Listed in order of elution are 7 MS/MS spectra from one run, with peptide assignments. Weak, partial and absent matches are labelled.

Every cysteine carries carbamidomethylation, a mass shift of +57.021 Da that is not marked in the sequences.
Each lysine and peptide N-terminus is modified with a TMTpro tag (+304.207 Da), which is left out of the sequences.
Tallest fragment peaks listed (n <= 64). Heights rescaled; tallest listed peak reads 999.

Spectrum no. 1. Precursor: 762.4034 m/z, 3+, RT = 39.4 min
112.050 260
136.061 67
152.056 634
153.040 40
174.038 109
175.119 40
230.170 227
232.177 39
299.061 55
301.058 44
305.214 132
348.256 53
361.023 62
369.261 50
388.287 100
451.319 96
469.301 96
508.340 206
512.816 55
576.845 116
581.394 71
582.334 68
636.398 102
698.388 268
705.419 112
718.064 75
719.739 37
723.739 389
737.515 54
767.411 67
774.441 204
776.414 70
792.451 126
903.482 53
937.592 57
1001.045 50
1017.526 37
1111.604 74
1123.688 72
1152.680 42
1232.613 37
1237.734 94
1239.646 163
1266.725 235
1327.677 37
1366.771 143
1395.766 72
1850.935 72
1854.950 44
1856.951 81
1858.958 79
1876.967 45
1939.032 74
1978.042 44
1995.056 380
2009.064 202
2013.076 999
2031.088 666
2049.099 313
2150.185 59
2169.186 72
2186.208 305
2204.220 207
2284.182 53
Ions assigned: 305.214: intact tag, 369.261: b1²⁺, 451.319: y1, 469.301: b3²⁺, 508.340: y2, 512.816: b4²⁺, 576.845: b5²⁺, 636.398: y3, 698.388: b7²⁺, 705.419: y4-H3PO4, 737.515: b1, 776.414: b9-H3PO4²⁺, 792.451: y5-H3PO4, 937.592: b3, 1152.680: b5, 1266.725: b6, 1395.766: b7
What it could be:
  KAESQNESS(+79.97)QGK | probable
  KAESQNES(+79.97)SQGK | outside chance
The site of the modification is ambiguous.
Modifications: phosphorylation on S9 | Formula: C74[13C]21H161N20[15N]6O35P | Theoretical neutral mass: 2284.1882 Da | Protein match: Serine/threonine-protein kinase tousled-like 1 (Tlk1, Q8C0V0) | Protein positions: 126-137 | Neutral mass: 2284.188 Da

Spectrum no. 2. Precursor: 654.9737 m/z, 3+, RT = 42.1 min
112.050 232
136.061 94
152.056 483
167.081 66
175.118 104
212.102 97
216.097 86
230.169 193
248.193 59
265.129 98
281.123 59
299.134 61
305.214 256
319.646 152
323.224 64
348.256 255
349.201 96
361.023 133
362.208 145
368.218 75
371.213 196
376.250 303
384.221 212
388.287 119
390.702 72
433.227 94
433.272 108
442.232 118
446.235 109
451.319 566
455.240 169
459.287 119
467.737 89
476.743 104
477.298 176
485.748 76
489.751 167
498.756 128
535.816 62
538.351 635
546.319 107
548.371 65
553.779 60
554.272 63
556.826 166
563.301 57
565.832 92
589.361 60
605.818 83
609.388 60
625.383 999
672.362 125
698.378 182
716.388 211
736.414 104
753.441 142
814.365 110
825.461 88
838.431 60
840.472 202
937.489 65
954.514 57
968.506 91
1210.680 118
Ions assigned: 281.123: int PNS-H2O, 299.134: int PNS, 305.214: intact tag, 348.256: a1, 368.218: y4-H2O²⁺, 376.250: b1, 451.319: y1, 459.287: b2-H2O, 477.298: b2, 538.351: y2, 546.319: b3-H3PO4, 625.383: y3, 736.414: y4-NH3, 753.441: y4, 814.365: b5-H3PO4, 840.472: y5, 937.489: y6-NH3, 954.514: y6
What it could be:
  ATS(+79.97)TS(+79.97)PNSQSSK | uncertain
  ATST(+79.97)S(+79.97)PNSQSSK | outside chance
  ATS(+79.97)T(+79.97)SPNSQSSK | outside chance
The site of the modification is ambiguous.
Protein match: Protein PRRC2C (Prrc2c, Q3TLH4) | Protein positions: 2642-2653 | Neutral mass: 1961.899 Da

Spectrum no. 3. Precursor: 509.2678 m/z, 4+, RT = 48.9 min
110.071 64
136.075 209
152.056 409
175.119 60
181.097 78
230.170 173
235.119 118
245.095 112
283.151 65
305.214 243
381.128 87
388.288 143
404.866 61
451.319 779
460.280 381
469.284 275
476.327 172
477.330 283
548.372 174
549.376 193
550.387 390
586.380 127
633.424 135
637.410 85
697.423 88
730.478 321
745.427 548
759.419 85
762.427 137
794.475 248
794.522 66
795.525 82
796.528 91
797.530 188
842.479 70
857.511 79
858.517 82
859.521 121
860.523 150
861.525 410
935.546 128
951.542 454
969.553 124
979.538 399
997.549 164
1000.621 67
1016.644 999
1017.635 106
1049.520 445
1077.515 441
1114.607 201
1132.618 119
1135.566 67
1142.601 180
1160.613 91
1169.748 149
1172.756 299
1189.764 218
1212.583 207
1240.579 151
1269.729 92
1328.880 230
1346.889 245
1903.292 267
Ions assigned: 110.071: imm(H), 136.075: imm(Y), 305.214: intact tag, 451.319: y1, 550.387: y2, 633.424: y3-CH4SO, 697.423: y3, 730.478: y4-CH4SO, 745.427: b4-H3PO4, 794.475: y4, 842.479: b5-H3PO4, 979.538: b6-H3PO4, 1049.520: a6, 1077.515: b6, 1142.601: b7-H3PO4, 1212.583: a7, 1240.579: b7
What it could be:
  RSQS(+79.97)PHYPM(+15.99)VK | probable
  RS(+79.97)QSPHYPM(+15.99)VK | outside chance
The site of the modification is ambiguous.
Modifications: phosphorylation on S4 and oxidation on M9 | Formula: C74[13C]14H143N20[15N]4O26PS | Theoretical neutral mass: 2033.0415 Da | Protein match: Smad nuclear-interacting protein 1 (Snip1, Q8BIZ6) | Protein positions: 88-98 | Neutral mass: 2033.042 Da

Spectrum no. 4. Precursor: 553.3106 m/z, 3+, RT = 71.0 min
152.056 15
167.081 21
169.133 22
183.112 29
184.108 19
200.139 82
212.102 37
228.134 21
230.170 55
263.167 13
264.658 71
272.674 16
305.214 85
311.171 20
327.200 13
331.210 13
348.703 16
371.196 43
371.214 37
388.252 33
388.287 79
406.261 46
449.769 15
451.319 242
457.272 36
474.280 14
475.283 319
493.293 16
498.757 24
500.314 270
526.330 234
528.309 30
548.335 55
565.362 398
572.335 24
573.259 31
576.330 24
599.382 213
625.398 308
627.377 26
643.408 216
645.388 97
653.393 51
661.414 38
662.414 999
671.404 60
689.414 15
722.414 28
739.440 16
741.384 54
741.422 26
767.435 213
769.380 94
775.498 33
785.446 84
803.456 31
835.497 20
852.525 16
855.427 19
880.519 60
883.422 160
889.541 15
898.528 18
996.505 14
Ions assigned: 184.108: int PN-CO, 200.139: int NL-CO, 212.102: int PN, 228.134: int NL, 305.214: intact tag, 311.171: int PVN, 327.200: int VNL, 388.252: y4²⁺, 406.261: b1, 451.319: y1, 475.283: b2-H3PO4, 548.335: y2-NH3, 565.362: y2, 572.335: b3-H3PO4, 573.259: b2, 645.388: y3-NH3, 662.414: y3, 671.404: b4-H3PO4, 741.384: a4, 769.380: b4, 775.498: y4, 785.446: b5-H3PO4, 855.427: a5, 883.422: b5, 889.541: y5, 898.528: b6-H3PO4, 996.505: b6
What it could be:
  TS(+79.97)PVNLPNK | secure
Modifications: phosphorylation on S2 | Formula: C58[13C]14H123N14[15N]4O23P | Theoretical neutral mass: 1656.9097 Da | Protein match: Transcription factor SOX-6 (Sox6, P40645) | Protein positions: 453-461 | Neutral mass: 1656.910 Da

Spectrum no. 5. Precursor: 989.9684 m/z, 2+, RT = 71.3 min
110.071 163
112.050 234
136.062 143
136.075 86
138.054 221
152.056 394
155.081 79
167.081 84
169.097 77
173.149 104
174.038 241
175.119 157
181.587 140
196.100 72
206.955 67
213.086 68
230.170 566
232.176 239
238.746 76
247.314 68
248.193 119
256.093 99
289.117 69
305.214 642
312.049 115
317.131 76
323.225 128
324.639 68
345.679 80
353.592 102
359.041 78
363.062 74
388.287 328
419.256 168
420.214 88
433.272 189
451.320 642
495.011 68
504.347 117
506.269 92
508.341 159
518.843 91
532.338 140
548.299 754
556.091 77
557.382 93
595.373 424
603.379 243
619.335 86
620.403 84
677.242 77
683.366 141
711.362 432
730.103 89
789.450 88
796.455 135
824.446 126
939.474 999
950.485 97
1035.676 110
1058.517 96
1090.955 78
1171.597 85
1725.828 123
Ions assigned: 136.075: imm(Y), 305.214: intact tag, 433.272: b1, 451.320: y1, 508.341: y2, 548.299: b2, 595.373: y3, 683.366: a3, 711.362: b3, 796.455: a4, 824.446: b4, 939.474: b5
What it could be:
  QDYIDYS(+79.97)DSGK | uncertain
  QDYIDY(+79.97)SDSGK | uncertain
The site of the modification is ambiguous.
Protein match: H/ACA ribonucleoprotein complex subunit DKC1 (Dkc1, Q9ESX5) | Protein positions: 414-424 | Neutral mass: 1977.922 Da

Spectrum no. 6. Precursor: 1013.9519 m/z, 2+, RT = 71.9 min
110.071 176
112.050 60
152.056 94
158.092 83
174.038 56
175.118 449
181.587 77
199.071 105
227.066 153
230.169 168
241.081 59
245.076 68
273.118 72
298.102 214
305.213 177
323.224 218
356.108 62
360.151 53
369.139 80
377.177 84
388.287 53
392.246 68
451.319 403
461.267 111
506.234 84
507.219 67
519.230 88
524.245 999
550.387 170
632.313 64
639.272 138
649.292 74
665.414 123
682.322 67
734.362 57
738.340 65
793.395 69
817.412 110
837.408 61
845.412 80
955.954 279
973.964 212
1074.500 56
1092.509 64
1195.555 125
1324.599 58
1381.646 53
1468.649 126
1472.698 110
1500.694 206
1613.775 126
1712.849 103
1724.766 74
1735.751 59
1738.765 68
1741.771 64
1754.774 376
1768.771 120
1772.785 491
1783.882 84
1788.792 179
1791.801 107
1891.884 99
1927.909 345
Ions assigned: 158.092: y1-NH3, 175.118: y1, 273.118: y2-NH3, 305.213: intact tag, 360.151: y3-NH3, 377.177: y3, 392.246: b1, 461.267: b2-H3PO4, 506.234: y4-H2O, 507.219: y4-NH3, 524.245: y4, 639.272: y5, 734.362: b5-H3PO4, 738.340: y6, 837.408: y7, 1092.509: b8-H3PO4, 1195.555: y10, 1324.599: y11, 1468.649: y13
What it could be:
  SS(+79.97)GSETEQVVDFSDR | probable
Modifications: phosphorylation on S2 | Formula: C74[13C]7H129N20[15N]2O36P | Theoretical neutral mass: 2025.8853 Da | Protein match: Histone acetyltransferase KAT7 (Kat7, Q5SVQ0) | Protein positions: 101-115 | Neutral mass: 2025.889 Da

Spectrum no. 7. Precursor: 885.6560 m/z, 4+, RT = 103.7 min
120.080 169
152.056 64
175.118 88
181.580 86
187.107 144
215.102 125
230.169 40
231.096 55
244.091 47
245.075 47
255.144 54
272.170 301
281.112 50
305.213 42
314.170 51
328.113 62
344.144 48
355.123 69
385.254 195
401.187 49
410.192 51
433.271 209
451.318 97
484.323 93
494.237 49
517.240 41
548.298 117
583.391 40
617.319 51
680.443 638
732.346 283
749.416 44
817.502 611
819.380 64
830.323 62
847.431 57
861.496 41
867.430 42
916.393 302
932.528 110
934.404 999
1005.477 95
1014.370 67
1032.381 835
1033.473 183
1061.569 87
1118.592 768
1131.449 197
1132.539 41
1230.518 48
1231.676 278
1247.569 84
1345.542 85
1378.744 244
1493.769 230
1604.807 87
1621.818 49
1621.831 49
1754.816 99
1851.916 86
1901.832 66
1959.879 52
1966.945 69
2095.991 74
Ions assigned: 120.080: imm(F), 175.118: y1, 187.107: int DV-CO, 215.102: int DV, 231.096: int TE, 244.091: int QD, 245.075: int ED, 255.144: y2-NH3, 272.170: y2, 305.213: intact tag, 314.170: int DVV, 344.144: int DVE, 385.254: y3, 433.271: b1, 484.323: y4, 548.298: b2, 583.391: y5, 617.319: b3-H3PO4, 680.443: y6, 817.502: y7, 819.380: b5-H3PO4, 830.323: b4, 867.430: y15-NH3²⁺, 932.528: y8, 934.404: b6-H3PO4, 1014.370: b6-H2O, 1032.381: b6, 1033.473: b7-H3PO4, 1061.569: y9, 1118.592: y10, 1131.449: b7, 1132.539: b8-H3PO4, 1230.518: b8, 1231.676: y11, 1247.569: b9-H3PO4, 1345.542: b9, 1378.744: y12, 1493.769: y13, 1604.807: y14-NH3, 1621.831: y14, 1851.916: y16, 1966.945: y17, 2095.991: y18
What it could be:
  QDS(+79.97)DSDVVDVEDTEQDFIGEDHPVVIPR | secure
Modifications: phosphorylation on S3 | Formula: C141[13C]7H229N36[15N]2O60P | Theoretical neutral mass: 3538.5949 Da | Protein match: Calmodulin-regulated spectrin-associated protein 1 (Camsap1, A2AHC3) | Protein positions: 732-759 | Neutral mass: 3538.595 Da

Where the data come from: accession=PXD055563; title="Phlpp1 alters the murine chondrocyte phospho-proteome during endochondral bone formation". The sample derives from Mus musculus. Sample details: material: chondrocytes; extract: phosphopeptide enriched (Fe-NTA); fraction: 01. The digestion used trypsin. Acquisition instrument: Orbitrap Fusion Lumos.